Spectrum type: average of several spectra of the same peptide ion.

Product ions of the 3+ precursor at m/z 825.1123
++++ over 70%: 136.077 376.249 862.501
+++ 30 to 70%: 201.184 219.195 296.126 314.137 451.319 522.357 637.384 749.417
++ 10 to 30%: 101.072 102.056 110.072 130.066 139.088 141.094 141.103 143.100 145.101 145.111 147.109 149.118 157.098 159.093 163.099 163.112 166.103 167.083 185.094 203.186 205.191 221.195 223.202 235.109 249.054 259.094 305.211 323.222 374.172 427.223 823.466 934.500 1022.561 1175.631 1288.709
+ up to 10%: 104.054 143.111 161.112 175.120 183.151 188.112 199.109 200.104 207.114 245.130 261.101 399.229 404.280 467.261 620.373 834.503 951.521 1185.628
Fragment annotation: {"y1": 451.319, "y2": 522.357, "y3": 637.384, "y4": 823.466, "y5": 951.521, "y6": 1022.561, "y7": 1185.628, "b1": 376.249, "b3": 620.373, "b4": 749.417, "b5": 862.501, "b8": 1175.631, "b9": 1288.709, "y5-NH3": 934.500, "y5-H2O++": 467.261, "a5": 834.503, "int PS-CO": 157.098, "int PS-H2O": 167.083, "int PS": 185.094, "int AQ": 200.104, "int YA-CO": 207.114, "int YA": 235.109, "int PF": 245.130, "int PSE-H2O": 296.126, "int PSE": 314.137, "int PFE": 374.172, "int EIPS": 427.223, "immonium Q": 101.072, "immonium E": 102.056, "immonium Y": 136.077, "immonium W": 159.093, "tag ion": 305.211}
First choice: [+304.2054]-APFEIPSEIYAQWDAK[+304.2054]
P(correct): 99%
Also possible: none found
Modified residues: an iTRAQ 8-plex tag on the N-terminus and an iTRAQ 8-plex tag on K16
Elemental formula: C102[13C]14H173N25[15N]2O32
Calculated monoisotopic mass: 2472.3150 Da
Bond coverage: 12 of 15
Taxon: Escherichia coli

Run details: The sample is from Escherichia coli. Fragmentation = HCD.